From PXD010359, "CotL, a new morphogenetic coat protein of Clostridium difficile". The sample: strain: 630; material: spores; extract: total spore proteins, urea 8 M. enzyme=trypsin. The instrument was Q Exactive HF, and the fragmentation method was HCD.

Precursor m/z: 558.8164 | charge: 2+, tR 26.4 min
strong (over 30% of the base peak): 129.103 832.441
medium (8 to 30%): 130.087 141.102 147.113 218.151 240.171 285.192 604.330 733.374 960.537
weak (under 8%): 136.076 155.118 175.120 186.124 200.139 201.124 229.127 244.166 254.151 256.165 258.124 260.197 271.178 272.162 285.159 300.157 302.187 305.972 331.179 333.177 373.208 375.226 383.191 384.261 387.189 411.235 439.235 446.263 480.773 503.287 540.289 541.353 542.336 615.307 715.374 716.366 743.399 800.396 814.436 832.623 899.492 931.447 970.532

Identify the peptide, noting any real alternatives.
[+57.0215]-VKVETGIDAK [85%]

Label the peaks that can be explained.
y1 = 147.113; y2 = 218.151; y3 = 333.177; y4 = 446.263; y5 = 503.287; y6 = 604.330; y7 = 733.374; y8 = 832.441; y9 = 960.537; y9^2 = 480.773; b2 = 285.192; b3 = 384.261; b8 = 899.492; y1-NH3 = 130.087; y2-H2O = 200.139; y2-NH3 = 201.124; y8-H2O = 814.436; a1 = 129.103; int(TGI-H2O) = 254.151; int(TGI) = 272.162; int(IDA) = 300.157; int(VETG) = 387.189